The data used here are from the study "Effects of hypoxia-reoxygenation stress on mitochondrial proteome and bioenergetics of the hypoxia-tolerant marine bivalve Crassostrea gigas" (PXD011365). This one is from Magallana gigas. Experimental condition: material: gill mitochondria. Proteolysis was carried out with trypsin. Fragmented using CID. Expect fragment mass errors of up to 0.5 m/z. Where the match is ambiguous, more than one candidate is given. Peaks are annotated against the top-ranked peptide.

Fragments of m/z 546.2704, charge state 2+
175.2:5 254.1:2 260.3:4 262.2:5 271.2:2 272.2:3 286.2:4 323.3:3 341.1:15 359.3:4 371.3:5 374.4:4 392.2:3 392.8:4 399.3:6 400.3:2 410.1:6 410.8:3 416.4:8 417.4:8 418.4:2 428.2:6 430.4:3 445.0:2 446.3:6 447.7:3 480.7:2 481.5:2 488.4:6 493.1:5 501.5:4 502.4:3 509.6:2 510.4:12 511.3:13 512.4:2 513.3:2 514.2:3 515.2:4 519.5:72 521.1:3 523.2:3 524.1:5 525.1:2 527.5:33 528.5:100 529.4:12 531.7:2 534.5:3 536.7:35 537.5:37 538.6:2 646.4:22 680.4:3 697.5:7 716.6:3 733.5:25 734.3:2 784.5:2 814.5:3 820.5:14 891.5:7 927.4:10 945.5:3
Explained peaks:
537.5 → precursor-H2O++
733.5 → y7
646.4 → y6
341.1 → b4-H2O
820.5 → y8
927.4 → b10-H2O
891.5 → y9
446.3 → b5
428.2 → b5-H2O
488.4 → y4
260.3 → y2
359.3 → b4
374.4 → y3
814.5 → b9-H2O
272.2 → b3
254.1 → b3-H2O
734.3 → y7 isotope
Best match: EAASSTGNNLK
ID confidence: 99%
Alternatives: none close
Modified residues: none; Formula: C43H74N14O19; Mass error: +0.7 ppm; Cleavages seen: 7 of 10; Order taken from the database: E1-A2, T6-G7, L10-K11